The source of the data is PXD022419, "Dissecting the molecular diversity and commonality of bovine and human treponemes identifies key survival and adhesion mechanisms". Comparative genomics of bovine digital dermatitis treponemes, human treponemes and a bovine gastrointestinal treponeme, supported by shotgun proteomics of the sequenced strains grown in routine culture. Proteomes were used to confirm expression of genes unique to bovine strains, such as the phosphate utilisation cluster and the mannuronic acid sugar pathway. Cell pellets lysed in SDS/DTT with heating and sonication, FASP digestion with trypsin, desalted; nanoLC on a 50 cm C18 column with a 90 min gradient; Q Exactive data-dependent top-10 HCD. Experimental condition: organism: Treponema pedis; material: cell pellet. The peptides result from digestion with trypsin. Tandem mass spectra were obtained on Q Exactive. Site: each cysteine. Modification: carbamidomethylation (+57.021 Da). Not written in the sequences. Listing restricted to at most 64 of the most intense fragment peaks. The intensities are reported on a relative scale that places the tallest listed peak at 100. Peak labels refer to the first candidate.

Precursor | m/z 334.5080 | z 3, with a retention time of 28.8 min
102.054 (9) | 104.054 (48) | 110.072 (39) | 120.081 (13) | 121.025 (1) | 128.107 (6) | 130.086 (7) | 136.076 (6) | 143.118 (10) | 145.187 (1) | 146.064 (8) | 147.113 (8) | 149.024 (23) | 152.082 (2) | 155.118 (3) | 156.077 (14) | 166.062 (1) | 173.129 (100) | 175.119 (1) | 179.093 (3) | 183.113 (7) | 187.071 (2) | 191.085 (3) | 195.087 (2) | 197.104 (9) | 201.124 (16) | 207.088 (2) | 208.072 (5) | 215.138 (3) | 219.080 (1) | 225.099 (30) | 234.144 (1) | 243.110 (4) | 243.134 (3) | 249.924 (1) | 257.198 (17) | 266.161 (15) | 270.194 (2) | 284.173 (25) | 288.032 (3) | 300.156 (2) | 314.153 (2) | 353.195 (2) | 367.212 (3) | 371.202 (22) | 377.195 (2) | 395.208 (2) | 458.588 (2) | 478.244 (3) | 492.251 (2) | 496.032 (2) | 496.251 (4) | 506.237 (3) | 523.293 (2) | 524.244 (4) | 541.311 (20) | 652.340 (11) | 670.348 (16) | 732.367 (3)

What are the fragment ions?
y1 (147.113); y2 (284.173); y3 (371.202); y5 (541.311); y6 (670.348); b2 (219.080); y1-NH3 (130.086); y2-H2O (266.161); y3-H2O (353.195); y5-H2O (523.293); y6-H2O (652.340); b3-H2O (314.153); a2 (191.085); int. LEG (300.156); Imm-E (102.054); Imm-M (104.054); Imm-H (110.072)

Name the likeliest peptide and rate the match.
MSLEGLSHK
Estimated probability: 99%

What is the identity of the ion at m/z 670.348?
At m/z 670.348: y6, corresponding to the last 6 residues (EGLSHK), charge 1+.

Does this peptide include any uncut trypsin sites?
Missed sites: 0.

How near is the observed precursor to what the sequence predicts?
The calculated m/z is 334.5077, so the error is +1.0 ppm.

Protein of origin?
Serine hydroxymethyltransferase (glyA, S6A353, Treponema pedis), residues 155 to 163.